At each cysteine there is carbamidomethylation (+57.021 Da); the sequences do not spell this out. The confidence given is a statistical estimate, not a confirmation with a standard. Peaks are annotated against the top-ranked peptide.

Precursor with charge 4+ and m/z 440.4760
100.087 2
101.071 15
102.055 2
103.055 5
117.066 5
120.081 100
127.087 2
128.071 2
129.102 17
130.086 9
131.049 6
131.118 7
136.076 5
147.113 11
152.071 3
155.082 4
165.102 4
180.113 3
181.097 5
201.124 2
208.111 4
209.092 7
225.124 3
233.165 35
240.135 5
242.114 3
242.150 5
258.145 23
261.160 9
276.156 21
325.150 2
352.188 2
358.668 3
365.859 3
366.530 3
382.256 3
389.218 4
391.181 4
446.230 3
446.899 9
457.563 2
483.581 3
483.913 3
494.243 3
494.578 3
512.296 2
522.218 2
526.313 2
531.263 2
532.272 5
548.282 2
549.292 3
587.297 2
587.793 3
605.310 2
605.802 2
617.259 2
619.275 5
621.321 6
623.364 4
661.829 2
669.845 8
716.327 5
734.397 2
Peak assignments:
147.113: y1
276.156: y2
391.181: y3
522.218: y4
619.275: y5
716.327: y6
358.668: y6^2
457.563: y12^3
261.160: b2
389.218: b3
129.102: y1-18
130.086: y1-17
258.145: y2-18
233.165: a2
127.087: internal-PG-28
155.082: internal-PG
242.114: internal-PGS
242.150: internal-LQ
382.256: internal-RKP
101.071: immonium Q
102.055: immonium E
120.081: immonium F
Interpretation: FLQPGSQ(+0.98)RKPPMDEK
Confidence: very likely
Other candidates: FLQ(+0.98)PGSQRKPPMDEK [long shot]
Modifications: deamidation on Q7; Elemental formula: C77H123N21O24S; Monoisotopic mass: 1757.8771 Da; Error: -1.2 ppm; Explained intensity: 65%; Precursor neutral mass: 1757.875 Da; Residues the ladder does not order: F1-L2, P4-K9

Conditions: The sample was taken from Homo sapiens. Sample conditions: method: Q Exactive, LC-MS/MS. For digestion, trypsin was used. Fragmentation: HCD.